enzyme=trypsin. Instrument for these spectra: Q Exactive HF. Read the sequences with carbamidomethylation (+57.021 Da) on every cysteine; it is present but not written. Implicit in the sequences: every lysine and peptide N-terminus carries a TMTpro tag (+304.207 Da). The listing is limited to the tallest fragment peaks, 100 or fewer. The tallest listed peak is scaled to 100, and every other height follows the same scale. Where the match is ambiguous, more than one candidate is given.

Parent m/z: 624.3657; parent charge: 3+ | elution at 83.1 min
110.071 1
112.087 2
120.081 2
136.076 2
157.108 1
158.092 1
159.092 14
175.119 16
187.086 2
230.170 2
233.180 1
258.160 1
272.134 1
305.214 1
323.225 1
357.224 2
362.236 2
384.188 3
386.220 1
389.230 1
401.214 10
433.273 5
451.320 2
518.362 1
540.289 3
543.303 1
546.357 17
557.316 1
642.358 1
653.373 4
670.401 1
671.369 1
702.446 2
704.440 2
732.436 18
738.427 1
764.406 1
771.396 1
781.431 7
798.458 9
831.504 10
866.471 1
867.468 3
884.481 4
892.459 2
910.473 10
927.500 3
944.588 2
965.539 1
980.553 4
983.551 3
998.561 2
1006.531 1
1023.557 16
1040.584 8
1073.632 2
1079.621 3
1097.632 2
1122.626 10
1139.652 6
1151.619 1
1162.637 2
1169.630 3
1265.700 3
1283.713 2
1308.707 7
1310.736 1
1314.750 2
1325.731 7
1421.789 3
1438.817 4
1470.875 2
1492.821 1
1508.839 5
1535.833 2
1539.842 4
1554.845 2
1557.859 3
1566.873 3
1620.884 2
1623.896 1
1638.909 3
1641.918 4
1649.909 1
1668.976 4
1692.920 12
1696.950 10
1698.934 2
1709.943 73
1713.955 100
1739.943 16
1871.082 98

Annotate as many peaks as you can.
175.119 (y_1 +R); 401.214 (y_3 +PE); 557.316 (y_4 +R); 670.401 (y_5 +L); 798.458 (y_6 +Q); 927.500 (y_7 +E); 1040.584 (y_8 +L); 1139.652 (y_9 +V); 1325.731 (y_10 +W); 1438.817 (y_11 +L); 362.236 (b_1 +G); 433.273 (b_2 +A); 546.357 (b_3 +L); 732.436 (b_4 +W); 831.504 (b_5 +V); 944.588 (b_6 +L); 1073.632 (b_7 +E); 1470.875 (b_10 +QLR); 157.108 (y_1-18); 158.092 (y_1-17); 384.188 (y_3-17); 540.289 (y_4-17); 653.373 (y_5-17); 781.431 (y_6-17); 910.473 (y_7-17); 1023.557 (y_8-17); 1122.626 (y_9-17); 1308.707 (y_10-17); 1421.789 (y_11-17); 1492.821 (y_12-17); 518.362 (a_3); 704.440 (a_4); 1871.082 (p); 112.087 (R-17 immonium); 159.092 (W immonium); 305.214 (cleaved tag)

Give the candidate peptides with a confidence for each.
GALWVLEQLRPER
Confidence in the match: almost certain

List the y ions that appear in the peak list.
y1, y3, y4, y5, y6, y7, y8, y9, y10 and y11.

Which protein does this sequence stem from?
Endonuclease (Endog, A6JTV7), residues 88 to 100.

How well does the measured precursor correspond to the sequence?
The calculated m/z equals 624.3656; accordingly, the error equals +0.2 ppm.